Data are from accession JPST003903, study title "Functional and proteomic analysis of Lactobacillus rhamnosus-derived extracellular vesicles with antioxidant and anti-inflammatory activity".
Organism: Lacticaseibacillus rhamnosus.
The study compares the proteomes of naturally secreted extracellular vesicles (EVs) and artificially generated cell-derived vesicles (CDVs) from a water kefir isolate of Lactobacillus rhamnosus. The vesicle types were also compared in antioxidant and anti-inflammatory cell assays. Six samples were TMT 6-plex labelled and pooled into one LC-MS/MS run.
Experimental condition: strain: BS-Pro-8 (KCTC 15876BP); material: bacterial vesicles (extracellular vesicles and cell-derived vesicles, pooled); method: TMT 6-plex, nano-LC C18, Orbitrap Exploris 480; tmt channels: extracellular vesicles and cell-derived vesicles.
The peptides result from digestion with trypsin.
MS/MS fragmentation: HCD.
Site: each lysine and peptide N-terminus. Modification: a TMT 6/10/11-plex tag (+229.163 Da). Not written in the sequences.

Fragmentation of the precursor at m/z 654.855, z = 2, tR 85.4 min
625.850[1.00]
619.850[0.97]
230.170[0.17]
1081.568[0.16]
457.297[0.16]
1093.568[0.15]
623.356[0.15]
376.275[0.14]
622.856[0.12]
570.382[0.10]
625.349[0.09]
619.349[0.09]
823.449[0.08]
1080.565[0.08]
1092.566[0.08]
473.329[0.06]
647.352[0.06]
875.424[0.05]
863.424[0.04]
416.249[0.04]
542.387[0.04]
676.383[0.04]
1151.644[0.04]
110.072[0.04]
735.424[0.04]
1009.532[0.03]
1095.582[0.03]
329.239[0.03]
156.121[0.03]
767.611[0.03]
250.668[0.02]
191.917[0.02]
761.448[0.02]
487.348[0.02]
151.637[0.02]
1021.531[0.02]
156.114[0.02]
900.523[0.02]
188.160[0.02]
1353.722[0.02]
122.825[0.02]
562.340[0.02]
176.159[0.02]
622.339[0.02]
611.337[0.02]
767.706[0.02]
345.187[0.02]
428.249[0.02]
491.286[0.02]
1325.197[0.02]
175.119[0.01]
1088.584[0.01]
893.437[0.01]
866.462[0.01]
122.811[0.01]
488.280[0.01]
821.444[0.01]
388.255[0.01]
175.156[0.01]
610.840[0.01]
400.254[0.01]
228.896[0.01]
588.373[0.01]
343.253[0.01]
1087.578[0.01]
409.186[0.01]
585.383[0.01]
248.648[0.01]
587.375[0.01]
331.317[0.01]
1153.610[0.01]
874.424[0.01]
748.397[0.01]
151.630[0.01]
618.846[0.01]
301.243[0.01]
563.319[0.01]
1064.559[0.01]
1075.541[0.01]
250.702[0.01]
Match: IELVTDSM(ox)R, 90%
Chemical formula: C52[13C]4H98N13[15N]O19S | Calculated monoisotopic mass: 1307.6958 Da | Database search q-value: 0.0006 | Observed mass: 1307.695 Da
Peak assignments: 175.119 is y1+; 230.170 is tag ion; 343.253 is b1+; 345.187 is y3-CH4SO+; 409.186 is y3+; 585.383 is b3+; 622.856 is p-CH4SO++; 623.356 is p-CH4SO++ iso1; 900.523 is b6+
Probable co-eluting peptide: TYAGIMITASHNPK [z=3] - 376.275 is y1+; 473.329 is y2+; 587.375 is y3+; 622.339 is b4+; 735.424 is b5+; 866.462 is b6+